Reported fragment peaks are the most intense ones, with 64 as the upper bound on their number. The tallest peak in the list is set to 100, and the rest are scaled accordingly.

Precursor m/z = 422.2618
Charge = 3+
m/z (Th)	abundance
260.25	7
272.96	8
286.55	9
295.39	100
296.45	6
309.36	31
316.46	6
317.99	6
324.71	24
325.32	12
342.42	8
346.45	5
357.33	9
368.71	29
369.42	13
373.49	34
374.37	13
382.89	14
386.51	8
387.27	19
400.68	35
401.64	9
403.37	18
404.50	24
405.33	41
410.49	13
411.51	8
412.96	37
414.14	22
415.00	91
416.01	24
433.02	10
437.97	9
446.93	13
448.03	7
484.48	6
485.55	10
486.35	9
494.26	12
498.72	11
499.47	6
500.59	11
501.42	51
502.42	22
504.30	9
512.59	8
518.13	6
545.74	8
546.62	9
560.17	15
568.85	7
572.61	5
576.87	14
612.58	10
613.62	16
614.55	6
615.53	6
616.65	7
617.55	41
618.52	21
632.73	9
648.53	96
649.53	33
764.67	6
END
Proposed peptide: LKEFVFQILK
Estimated probability: 0.99
PTMs: none
Explained intensity: 33%
Measured neutral mass: 1263.764 Da
Residues whose order the peaks leave open: L1-K2, E3-V5
Annotation:
y2+	260.25
b5++	309.36
y3+	373.49
b6++	382.89
b7++	446.93
y4-NH3+	484.48
y4+	501.42
y4+ isotope	502.42
y8++	512.59
b9++	560.17
b5+	617.55
b5+ isotope	618.52
y5+	648.53
y5+ isotope	649.53
b6+	764.67

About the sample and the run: The material is from Selaginella moellendorffii. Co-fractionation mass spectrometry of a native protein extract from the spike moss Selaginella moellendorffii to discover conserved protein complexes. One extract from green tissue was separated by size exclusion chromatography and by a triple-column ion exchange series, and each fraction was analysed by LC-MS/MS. Experimental condition: run type: fraction series; material: green tissue; extract: native protein extract, size exclusion chromatography; fraction: SEC fraction 26. The protein sample was treated with trypsin for digestion. MS/MS acquired on Orbitrap Fusion Lumos. Fragment tolerance: 0.5 m/z.